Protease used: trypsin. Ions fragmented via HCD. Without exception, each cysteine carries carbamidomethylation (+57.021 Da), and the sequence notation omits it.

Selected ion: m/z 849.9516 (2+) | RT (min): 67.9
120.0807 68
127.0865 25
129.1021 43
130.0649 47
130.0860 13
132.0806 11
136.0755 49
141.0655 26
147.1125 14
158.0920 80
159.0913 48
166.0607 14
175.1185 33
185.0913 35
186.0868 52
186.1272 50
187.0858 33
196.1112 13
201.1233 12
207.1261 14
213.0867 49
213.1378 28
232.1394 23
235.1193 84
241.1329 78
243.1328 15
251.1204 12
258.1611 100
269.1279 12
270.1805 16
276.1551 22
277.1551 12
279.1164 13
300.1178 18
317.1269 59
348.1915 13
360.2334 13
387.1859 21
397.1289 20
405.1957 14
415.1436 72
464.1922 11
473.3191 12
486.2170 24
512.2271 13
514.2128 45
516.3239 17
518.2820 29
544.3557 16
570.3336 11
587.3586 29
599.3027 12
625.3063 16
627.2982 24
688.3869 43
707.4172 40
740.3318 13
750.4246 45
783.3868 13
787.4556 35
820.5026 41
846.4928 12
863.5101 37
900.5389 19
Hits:
1. WVPDSDVIVGLLEEK - 0.50
2. WVPDSDVIVGILEEK - 0.50
Mass alone cannot separate the I and L versions.
Peaks accounted for for the leading candidate: 129.10 (y1-H2O), 130.09 (y1-NH3), 147.11 (y1), 159.09 (Imm-W), 258.16 (a2), 276.16 (y2), 387.19 (y3-H2O), 405.20 (y3), 518.28 (y4), 688.39 (y6), 787.46 (y7), 900.54 (y8)